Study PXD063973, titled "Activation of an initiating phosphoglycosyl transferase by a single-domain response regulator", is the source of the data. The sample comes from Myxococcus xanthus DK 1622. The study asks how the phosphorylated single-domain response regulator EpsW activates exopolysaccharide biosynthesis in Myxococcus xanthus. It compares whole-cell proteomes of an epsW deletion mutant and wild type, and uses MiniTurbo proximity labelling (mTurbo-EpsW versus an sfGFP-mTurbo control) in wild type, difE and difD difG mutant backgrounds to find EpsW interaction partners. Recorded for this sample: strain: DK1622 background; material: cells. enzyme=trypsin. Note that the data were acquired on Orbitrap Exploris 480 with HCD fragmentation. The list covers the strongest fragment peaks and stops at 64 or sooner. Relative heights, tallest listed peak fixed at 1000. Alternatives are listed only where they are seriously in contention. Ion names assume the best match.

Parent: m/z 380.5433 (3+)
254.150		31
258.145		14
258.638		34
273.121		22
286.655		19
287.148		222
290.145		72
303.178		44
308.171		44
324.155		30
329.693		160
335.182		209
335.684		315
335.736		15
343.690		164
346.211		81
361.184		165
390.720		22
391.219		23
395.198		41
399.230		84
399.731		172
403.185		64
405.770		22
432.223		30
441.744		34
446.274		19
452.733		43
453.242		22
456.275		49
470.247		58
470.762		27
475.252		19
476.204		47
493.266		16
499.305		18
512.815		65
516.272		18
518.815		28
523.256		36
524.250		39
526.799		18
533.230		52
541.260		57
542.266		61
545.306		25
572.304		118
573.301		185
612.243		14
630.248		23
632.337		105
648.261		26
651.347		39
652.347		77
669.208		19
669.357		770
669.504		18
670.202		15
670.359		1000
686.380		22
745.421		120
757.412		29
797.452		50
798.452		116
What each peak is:
| m/z | ion |
|---|---|
| 303.178 | y(2) +QR |
| 432.223 | y(3) +E |
| 545.306 | y(4) +L |
| 632.337 | y(5) +S |
| 745.421 | y(6) +L |
| 441.744 | y(7)^2 +H |
| 470.247 | y(8)^2 +G |
| 526.799 | y(9)^2 +L |
| 258.145 | b(3) +SLG |
| 395.198 | b(4) +H |
Peptide call: SLGHLSLEQR - 90%
Error: -1.2 ppm | Share of listed intensity explained: 9% | Backbone bonds with an ion: 8 of 9 | Protein match: Biosynthetic arginine decarboxylase (speA, Q1D8R4) | Protein positions: 434-443 | Measured neutral mass: 1138.608 Da | Cleavage: one end was not made by the enzyme | Order not fixed by the main ion series: Q9-R10